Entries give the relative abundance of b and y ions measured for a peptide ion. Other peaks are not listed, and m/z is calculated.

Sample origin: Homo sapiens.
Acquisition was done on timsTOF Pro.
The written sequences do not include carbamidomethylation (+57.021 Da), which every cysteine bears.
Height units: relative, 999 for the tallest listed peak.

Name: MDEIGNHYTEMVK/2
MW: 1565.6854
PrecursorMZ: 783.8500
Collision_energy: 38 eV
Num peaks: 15
247.075 701 b2
376.117 686 b3
377.222 522 y3
489.201 999 b4
506.264 328 y4
546.223 432 b5
607.312 164 y5
797.325 164 b7
907.434 403 y7
960.388 328 b8
1021.477 358 y8
1061.436 343 b9
1078.499 343 y9
1190.478 149 b10
1420.587 328 b12

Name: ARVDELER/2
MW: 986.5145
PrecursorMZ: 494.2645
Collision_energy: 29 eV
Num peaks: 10
228.146 734 b2
304.162 407 y2
417.246 645 y3
442.241 999 b4
546.288 778 y4
571.283 557 b5
661.315 583 y5
684.367 778 b6
760.384 97 y6
813.410 407 b7

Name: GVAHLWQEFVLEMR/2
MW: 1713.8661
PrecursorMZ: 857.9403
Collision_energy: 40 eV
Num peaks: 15
306.159 296 y2
365.193 472 b4
435.202 439 y3
478.277 702 b5
548.286 999 y4
647.354 483 y5
664.357 110 b6
792.415 384 b7
794.423 340 y6
921.458 560 b8
923.466 560 y7
1051.524 121 y8
1068.526 110 b9
1237.603 724 y9
1350.688 439 y10